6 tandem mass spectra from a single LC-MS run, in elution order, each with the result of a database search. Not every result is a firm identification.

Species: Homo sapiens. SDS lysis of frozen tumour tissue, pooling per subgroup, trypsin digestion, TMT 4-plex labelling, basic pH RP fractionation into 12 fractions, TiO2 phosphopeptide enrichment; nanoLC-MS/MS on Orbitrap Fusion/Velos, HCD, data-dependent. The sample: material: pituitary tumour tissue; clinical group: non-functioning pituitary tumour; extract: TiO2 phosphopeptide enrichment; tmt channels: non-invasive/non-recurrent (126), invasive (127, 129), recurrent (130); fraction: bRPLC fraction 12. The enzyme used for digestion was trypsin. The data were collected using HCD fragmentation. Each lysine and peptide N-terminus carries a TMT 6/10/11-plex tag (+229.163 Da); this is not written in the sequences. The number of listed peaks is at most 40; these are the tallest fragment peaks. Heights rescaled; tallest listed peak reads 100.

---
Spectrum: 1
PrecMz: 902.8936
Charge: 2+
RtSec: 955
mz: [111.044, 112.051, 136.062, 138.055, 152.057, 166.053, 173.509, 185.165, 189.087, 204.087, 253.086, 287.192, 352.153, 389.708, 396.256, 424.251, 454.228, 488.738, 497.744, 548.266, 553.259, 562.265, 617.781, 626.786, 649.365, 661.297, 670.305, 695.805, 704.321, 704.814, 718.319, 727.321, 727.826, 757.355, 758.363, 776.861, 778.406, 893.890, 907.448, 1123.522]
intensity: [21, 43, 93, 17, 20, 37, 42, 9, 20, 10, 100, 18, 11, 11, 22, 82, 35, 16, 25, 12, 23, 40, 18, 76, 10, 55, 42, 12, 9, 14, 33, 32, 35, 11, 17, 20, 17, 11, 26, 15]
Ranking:
* GHPQEESEESNVSM[Oxidation], 0.99
Peak labels:
mz,ion
166.053,y1
189.087,y2-CH4SO
253.086,y2
287.192,b1
352.153,y3
396.256,a2
424.251,b2
488.738,b7-H2O^2
497.744,b7^2
553.259,b8-H2O^2
562.265,b8^2
617.781,b9-H2O^2
626.786,b9^2
649.365,b4
661.297,b10-H2O^2
670.305,b10^2
718.319,b11-H2O^2
727.321,b11^2
727.826,b11^2+i
776.861,b12^2
778.406,b5
893.890,parent-H2O^2
907.448,b6
1123.522,b8

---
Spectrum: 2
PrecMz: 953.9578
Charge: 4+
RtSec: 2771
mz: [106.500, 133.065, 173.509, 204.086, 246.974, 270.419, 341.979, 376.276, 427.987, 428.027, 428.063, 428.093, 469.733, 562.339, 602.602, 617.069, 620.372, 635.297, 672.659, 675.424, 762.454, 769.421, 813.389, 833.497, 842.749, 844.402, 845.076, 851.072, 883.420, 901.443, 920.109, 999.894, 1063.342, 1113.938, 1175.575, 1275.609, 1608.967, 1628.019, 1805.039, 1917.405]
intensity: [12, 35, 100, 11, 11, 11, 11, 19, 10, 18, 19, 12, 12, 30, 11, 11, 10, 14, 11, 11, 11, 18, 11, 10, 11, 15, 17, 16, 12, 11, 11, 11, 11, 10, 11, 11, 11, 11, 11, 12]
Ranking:
* GGSLPSEEKGHPQEESEESNVS[Phospho]M[Oxidation]ASLGEK, 0.20
* GGSLPSEEKGHPQEES[Phospho]EESNVSM[Oxidation]ASLGEK, 0.15
* GGSLPSEEKGHPQEESEES[Phospho]NVSM[Oxidation]ASLGEK, 0.15
These differ only in where the modification sits.
Peak labels, taking the likeliest candidate:
mz,ion
376.276,y1
562.339,y3
675.424,y4
762.454,y5
769.421,b11^2
833.497,y6
1275.609,b20-NH3^2

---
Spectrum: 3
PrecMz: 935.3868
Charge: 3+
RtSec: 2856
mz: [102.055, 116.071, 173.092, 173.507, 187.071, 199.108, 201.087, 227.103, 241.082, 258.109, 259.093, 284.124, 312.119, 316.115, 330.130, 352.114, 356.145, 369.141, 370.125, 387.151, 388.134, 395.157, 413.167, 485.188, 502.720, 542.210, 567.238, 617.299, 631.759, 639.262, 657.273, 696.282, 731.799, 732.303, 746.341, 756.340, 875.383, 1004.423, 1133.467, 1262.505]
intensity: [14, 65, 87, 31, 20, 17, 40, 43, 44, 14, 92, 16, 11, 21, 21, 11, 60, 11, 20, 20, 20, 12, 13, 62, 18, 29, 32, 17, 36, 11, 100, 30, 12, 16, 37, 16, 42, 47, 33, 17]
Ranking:
* EEEEEEEEEAEAGEEAVPEEEGP, 0.90
Peak labels:
mz,ion
102.055,immonium E
116.071,y1
173.092,y2
187.071,internal GE
199.108,internal PE-CO
201.087,internal EA
227.103,internal PE
241.082,internal EE-H2O
258.109,internal EAG
259.093,internal EE
284.124,y3-H2O
312.119,internal EEA-H2O
316.115,internal GEE
330.130,internal EEA
356.145,internal PEE
370.125,internal EEE-H2O
387.151,internal EAGE
388.134,internal EEE
413.167,y4-H2O
485.188,internal PEEE
542.210,y5-H2O
617.299,b3
639.262,y6-H2O
657.273,y6
746.341,b4
756.340,y7
875.383,b5
1004.423,b6
1133.467,b7
1262.505,b8

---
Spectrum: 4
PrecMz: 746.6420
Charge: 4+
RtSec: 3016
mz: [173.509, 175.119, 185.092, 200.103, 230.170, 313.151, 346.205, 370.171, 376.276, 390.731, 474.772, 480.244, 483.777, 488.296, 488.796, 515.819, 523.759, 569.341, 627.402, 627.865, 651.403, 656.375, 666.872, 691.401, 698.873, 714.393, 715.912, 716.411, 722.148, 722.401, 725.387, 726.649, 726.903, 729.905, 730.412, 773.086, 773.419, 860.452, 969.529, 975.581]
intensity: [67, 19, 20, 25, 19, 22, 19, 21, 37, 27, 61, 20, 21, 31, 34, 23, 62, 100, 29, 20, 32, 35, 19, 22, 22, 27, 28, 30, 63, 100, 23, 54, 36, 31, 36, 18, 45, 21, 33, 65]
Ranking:
* KAPSTSHSGFPPVAN[Deamidated]GPRS[Phospho]PPSLR, 0.65
Peak labels:
mz,ion
175.119,y1
230.170,intact tag
474.772,y9-H3PO4^2
480.244,internal PPVAN[Deamidated]
515.819,b6^2
523.759,y9^2
569.341,y5
627.865,b8^2
656.375,b9^2
714.393,y14-H3PO4^2
722.148,parent-H3PO4^4
722.401,parent-H3PO4^4+i
729.905,b10^2
730.412,b10^2+i
969.529,b15^2

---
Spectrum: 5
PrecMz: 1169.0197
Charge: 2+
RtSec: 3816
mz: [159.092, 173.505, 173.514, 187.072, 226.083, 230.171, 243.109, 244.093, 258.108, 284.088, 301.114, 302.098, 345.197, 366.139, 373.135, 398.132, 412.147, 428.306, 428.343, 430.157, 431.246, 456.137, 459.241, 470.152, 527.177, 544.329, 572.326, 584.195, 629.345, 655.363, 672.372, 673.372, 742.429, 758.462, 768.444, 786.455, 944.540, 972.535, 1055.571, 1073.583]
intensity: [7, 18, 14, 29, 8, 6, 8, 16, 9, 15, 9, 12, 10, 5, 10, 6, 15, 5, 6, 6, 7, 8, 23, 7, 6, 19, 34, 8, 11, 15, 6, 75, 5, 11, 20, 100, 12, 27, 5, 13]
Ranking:
* DNLTLWTSENQGDEGDAGEG, 0.90
Peak labels:
mz,ion
159.092,immonium W
187.072,y2-H2O
230.171,intact tag
243.109,internal NQ
244.093,y3-H2O
258.108,internal AGE
284.088,internal GDE-H2O
301.114,internal QGD
302.098,internal GDE
345.197,b1
373.135,internal EGDA
430.157,y5-H2O
431.246,a2
459.241,b2
544.329,a3
572.326,b3
655.363,b4-H2O
673.372,b4
758.462,a5
768.444,b5-H2O
786.455,b5
944.540,a6
972.535,b6
1055.571,b7-H2O
1073.583,b7

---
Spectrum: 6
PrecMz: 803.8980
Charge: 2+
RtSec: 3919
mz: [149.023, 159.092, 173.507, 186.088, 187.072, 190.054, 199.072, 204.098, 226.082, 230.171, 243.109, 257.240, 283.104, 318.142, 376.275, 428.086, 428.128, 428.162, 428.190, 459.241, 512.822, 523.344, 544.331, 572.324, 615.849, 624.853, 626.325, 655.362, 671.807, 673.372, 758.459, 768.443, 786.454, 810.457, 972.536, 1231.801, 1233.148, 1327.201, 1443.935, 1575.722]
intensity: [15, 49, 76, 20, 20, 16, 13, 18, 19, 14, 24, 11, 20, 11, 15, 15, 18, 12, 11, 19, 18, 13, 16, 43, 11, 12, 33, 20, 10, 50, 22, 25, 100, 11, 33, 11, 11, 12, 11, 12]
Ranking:
* DNLTLWTSENQG, 0.99
Peak labels:
mz,ion
159.092,immonium W
186.088,y2-H2O
187.072,y2-NH3
204.098,y2
230.171,intact tag
243.109,internal NQ
318.142,y3
459.241,b2
544.331,a3
572.324,b3
655.362,b4-H2O
673.372,b4
758.459,a5
768.443,b5-H2O
786.454,b5
972.536,b6